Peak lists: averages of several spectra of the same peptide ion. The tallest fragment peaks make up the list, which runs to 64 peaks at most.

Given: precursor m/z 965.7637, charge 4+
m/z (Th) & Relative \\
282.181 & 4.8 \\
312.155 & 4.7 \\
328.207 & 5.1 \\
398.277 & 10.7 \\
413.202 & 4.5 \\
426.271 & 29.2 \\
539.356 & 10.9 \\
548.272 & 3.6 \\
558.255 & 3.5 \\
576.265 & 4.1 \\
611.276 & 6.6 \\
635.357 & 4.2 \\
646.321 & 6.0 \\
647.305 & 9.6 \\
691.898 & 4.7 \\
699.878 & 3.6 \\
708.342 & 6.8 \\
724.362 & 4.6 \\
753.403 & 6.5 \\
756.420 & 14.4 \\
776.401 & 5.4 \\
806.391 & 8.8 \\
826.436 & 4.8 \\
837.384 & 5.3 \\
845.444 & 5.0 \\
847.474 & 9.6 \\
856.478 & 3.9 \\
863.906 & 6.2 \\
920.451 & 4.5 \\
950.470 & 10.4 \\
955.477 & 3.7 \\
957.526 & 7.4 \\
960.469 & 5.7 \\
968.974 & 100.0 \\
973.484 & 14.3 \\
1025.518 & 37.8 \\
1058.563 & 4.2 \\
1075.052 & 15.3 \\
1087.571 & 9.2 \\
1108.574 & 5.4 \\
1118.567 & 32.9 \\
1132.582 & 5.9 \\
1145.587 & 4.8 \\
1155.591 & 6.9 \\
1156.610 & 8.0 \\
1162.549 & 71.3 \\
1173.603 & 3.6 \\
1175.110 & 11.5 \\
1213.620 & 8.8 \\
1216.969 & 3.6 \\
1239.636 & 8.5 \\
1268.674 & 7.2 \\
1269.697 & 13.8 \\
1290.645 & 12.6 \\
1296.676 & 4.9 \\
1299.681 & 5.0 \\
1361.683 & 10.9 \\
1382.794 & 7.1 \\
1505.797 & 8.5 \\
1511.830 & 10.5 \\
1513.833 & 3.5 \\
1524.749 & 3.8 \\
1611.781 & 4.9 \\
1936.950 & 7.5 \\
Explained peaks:
398.277	a4
413.202	int PLDS
426.271	b4
539.356	b5
576.265	int PLDSY
635.357	b12^2
646.321	y17^3
647.305	int PLDSYA
691.898	b13^2
708.342	y6
756.420	b14^2
806.391	y14^2
837.384	y7
847.474	b16-H2O^2
856.478	b16^2
863.906	y15^2
920.451	y16^2
950.470	y8
960.469	y17-NH3^2
968.974	y17^2
1025.518	y18^2
1075.052	y19^2
1118.567	y20^2
1145.587	y31^3
1156.610	b11
1162.549	y10
1175.110	y21^2
1239.636	y22^2
1269.697	b12
1290.645	y11
1361.683	y12
1382.794	b13
1511.830	b14
1524.749	y13
1611.781	y14
1936.950	y17
Hits: {"VINVIN[+0.9840]GKTDTLLEISVLPLDSYAKPDIEANYQGR": "99%"}
Modified residues: deamidation on N6
Calculated mass: 3859.0255 Da
Matched intensity: 76%
Protein's organism: Escherichia coli

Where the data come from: Taxon: Escherichia coli. Fragmentation | HCD.